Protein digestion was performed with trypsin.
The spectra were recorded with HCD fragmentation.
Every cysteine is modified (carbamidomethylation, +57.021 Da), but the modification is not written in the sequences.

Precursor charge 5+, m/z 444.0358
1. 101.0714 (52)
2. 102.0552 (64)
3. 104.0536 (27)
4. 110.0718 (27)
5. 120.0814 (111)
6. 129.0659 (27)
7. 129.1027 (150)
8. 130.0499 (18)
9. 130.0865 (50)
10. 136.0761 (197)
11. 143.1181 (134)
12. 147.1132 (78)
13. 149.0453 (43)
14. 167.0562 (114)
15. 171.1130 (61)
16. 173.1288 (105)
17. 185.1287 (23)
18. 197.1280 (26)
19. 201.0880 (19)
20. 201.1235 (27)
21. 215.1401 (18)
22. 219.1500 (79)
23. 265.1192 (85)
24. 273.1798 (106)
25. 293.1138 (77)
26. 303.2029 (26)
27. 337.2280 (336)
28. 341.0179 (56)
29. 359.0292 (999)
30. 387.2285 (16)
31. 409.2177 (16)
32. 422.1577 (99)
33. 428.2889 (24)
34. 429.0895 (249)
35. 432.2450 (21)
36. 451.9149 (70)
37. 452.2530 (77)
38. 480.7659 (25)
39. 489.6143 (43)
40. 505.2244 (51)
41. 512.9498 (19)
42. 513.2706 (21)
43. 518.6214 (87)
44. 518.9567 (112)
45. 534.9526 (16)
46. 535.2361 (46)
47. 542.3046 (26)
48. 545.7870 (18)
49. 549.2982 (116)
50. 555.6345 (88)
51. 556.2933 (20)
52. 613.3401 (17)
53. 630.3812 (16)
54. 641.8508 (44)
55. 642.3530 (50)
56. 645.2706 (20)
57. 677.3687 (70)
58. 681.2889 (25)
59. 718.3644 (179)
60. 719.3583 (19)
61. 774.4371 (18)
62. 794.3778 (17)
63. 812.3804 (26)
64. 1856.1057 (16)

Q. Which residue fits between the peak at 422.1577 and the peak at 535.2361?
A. The peaks are 113.0784 apart, matching leucine or isoleucine (L/I) with residue mass 113.0841.

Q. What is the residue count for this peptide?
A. A total of 19 residues.

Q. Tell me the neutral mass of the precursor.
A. 2215.143 Da [(m/z − 1.00728) × 5].

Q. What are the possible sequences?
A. {"YEELQSLAGKHGDDLRRTK": "99%"}

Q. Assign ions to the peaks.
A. 337.2280 y5++; 136.0761 immonium Y; 129.1027 y1-H2O; 549.2982 y9++; 518.9567 y14+++ isotope; 422.1577 b3; 518.6214 y14+++; 265.1192 a2; 147.1132 y1; 293.1138 b2; 452.2530 y7++; 451.9149 y12+++; 677.3687 y12++; 102.0552 immonium E; 101.0714 immonium Q; 642.3530 y11++ isotope; 130.0865 y1-NH3; 535.2361 b4; 641.8508 y11++; 489.6143 y13+++; 110.0718 immonium H; 480.7659 y8++; 613.3401 y10++; 387.2285 y3-NH3

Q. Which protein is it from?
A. Keratin, type II cytoskeletal 8 (KRT8, P05787), residues 286 to 304.

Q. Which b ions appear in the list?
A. b2, b3 and b4.

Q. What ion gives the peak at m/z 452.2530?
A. At m/z 452.2530 the ion is y7++, which denotes the last 7 residues (DDLRRTK), charge 2+.